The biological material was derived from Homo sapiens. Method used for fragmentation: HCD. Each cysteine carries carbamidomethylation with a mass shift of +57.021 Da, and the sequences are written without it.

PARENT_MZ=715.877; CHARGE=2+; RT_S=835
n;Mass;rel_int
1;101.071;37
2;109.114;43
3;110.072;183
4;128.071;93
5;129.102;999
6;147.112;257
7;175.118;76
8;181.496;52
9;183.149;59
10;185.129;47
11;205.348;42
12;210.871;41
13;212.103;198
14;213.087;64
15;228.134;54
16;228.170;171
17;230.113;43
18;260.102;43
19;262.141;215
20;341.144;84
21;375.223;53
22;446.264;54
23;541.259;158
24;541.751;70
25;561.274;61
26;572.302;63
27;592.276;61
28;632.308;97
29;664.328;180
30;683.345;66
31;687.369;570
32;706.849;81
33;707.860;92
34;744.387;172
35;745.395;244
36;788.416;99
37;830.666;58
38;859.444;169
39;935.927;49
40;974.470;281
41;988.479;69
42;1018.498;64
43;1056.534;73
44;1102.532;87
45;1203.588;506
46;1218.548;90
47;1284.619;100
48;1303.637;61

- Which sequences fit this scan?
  {"KVTQDATPGSALDK": "almost certain"}

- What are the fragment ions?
  101.071: Q immonium; 129.102: y1-H2O; 147.112: y1; 185.129: int(AL); 212.103: int(TQ-H2O); 228.170: b2; 230.113: int(TQ); 262.141: y2; 375.223: y3; 446.264: y4; 541.259: int(PGSALD); 572.302: b5; 687.369: y7; 744.387: b7; 788.416: y8; 859.444: y9; 974.470: y10; 1056.534: b11; 1102.532: y11; 1203.588: y12; 1284.619: b13

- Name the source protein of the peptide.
  Hydroxymethylglutaryl-CoA synthase, cytoplasmic (HMGCS1, Q01581), residues 387 to 400.